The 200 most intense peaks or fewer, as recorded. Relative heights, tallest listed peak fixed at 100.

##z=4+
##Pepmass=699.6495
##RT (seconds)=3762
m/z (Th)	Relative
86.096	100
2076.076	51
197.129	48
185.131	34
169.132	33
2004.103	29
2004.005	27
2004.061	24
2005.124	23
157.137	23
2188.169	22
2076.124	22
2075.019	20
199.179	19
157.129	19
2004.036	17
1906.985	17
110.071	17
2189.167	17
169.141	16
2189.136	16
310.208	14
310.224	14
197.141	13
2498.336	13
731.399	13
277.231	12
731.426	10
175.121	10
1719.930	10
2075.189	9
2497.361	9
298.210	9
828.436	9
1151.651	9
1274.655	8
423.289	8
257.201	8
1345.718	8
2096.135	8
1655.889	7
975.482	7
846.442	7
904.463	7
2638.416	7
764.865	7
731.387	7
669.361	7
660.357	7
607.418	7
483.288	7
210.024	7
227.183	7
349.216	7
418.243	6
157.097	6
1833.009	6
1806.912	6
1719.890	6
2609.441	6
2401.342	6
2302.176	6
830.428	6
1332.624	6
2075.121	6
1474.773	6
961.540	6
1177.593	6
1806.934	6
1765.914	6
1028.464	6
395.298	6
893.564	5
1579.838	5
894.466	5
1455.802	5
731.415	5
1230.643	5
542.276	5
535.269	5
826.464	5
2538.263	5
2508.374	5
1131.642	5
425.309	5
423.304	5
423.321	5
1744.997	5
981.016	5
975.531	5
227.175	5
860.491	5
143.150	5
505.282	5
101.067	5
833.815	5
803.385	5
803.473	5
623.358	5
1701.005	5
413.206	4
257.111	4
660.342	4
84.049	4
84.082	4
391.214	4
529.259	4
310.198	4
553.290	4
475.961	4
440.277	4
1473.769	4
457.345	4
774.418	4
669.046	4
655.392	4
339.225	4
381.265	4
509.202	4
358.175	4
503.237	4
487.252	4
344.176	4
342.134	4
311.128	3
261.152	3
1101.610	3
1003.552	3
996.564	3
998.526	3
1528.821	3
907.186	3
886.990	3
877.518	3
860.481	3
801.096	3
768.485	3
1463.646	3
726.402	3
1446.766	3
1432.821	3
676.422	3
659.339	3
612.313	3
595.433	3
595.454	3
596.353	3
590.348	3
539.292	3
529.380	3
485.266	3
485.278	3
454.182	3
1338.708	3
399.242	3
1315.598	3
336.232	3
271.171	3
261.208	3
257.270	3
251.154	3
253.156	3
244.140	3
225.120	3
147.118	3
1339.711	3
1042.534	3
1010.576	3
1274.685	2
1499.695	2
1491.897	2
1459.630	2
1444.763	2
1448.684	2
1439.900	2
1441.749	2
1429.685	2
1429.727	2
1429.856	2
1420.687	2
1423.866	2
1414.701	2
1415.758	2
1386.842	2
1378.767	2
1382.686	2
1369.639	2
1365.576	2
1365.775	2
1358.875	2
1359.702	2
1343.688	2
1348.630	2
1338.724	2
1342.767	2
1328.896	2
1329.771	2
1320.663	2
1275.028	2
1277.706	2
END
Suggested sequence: LALPVLLAPTSPQRLLHEDAEIATAR, very high, 99%
Modifications: none
Molecular formula: C125H211N35O37
Calculated mass: 2794.5705 Da
Cleavages seen: 15 of 25
Ion assignments: {"175.121": "y(1)", "418.243": "y(4)", "660.357": "y(6)", "731.399": "y(7)", "846.442": "y(8)", "975.482": "y(9)", "1338.708": "y(12)", "1719.930": "y(15)", "860.481": "y(15) 2+", "1806.934": "y(16)", "2076.076": "y(19)", "2189.136": "y(20)", "1151.651": "y(21) 2+", "2401.342": "y(22)", "185.131": "b(2)", "298.210": "b(3)", "607.418": "b(6)", "828.436": "y(8)-H2O", "1439.900": "b(14)-H2O", "157.137": "a(2)", "86.096": "L/I immonium", "110.071": "H immonium", "1339.711": "y(12) isotope"}

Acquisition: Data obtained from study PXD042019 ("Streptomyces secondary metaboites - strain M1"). The sample originates from Streptomyces globisporus. Recorded for this sample: strain: M1 (rhizosphere isolate); material: mycelium (intracellular proteins); time: 3 days; extract: tryptic/Lys-C peptides of TCA-precipitated protein. The proteins underwent trypsin digestion. Instrument used: TripleTOF 5600.